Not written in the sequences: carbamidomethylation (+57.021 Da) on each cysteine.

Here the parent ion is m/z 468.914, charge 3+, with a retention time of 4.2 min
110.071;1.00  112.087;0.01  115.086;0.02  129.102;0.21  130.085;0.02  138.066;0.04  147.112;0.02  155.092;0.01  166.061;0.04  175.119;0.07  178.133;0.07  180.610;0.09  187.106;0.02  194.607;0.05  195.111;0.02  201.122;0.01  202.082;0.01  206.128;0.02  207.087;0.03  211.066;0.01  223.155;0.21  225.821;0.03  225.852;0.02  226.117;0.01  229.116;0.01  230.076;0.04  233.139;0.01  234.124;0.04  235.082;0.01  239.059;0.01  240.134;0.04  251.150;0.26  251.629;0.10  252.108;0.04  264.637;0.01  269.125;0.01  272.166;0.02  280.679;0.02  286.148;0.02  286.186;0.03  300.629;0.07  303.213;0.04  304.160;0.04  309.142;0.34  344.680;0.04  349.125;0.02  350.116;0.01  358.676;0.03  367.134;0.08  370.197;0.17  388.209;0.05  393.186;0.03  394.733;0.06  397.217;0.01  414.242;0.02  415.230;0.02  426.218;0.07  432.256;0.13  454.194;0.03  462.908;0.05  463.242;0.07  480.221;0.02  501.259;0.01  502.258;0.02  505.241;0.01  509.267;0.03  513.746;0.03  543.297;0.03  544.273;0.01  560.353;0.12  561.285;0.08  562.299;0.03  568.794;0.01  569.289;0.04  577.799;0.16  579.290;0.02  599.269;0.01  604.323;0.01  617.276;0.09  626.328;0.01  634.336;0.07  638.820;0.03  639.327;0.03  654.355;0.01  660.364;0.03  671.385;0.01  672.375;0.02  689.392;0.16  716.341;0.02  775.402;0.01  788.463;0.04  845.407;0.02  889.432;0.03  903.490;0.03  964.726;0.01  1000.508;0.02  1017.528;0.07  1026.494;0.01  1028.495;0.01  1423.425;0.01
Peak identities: y1 +K 147.112; y2 +R 303.213; y3 +E 432.256; y4 +K 560.353; y4^2+ 280.679; y5 +E 689.392; y6 +V 788.463; y6^2+ 394.733; y7 +D 903.490; y8 +N 1017.528; y8^2+ 509.267; y9^2+ +H 577.799; y10^2+ +L 634.336; b2 +HL 251.150; b3 +H 388.209; b3^2+ 194.607; b4 +N 502.258; b4^2+ 251.629; b5 +D 617.276; b5^2+ 309.142; b6 +V 716.341; b6^2+ 358.676; y1-H2O 129.102; y1-NH3 130.085; y2-NH3 286.186; y3-H2O 414.242; y3-NH3 415.230; y4-NH3^2+ 272.166; y5-H2O 671.385; y5-NH3 672.375; y8-NH3 1000.508; y9-H2O^2+ 568.794; y9-NH3^2+ 569.289; b2-H2O 233.139; b3-H2O 370.197; b5-H2O 599.269; b5-NH3^2+ 300.629; a2 223.155; parent-H2O^3+ 462.908; parent-NH3^3+ 463.242; int. VE-CO 201.122; int. ND-CO 202.082; int. VE 229.116; int. ND 230.076; int. HN 252.108; int. ER 286.148; int. HND 367.134; int. LHND 480.221; H immonium 110.071; R-NH3 immonium 112.087; b3^2+ iso1 195.111
Assignment: HLHNDVEKERK
Confidence: 99%
Modified residues: none
Chemical formula: C59H97N21O19
Theoretical neutral mass: 1403.7270 Da
Matched intensity: 76%
Backbone bonds with an ion: 10 of 10
Source protein: Protein polybromo-1 (PBRM1, Q86U86)
Residues: 897-907

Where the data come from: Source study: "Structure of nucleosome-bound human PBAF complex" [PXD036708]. Sample from Homo sapiens. Sample details: strain: Expi293F; material: purified recombinant PBAF complex bound to acetylated nucleosome; treatment: DSS cross-linking with ADP-BeF3. The protease here was trypsin. The measurements used Q Exactive as the mass spectrometer and HCD for fragmentation.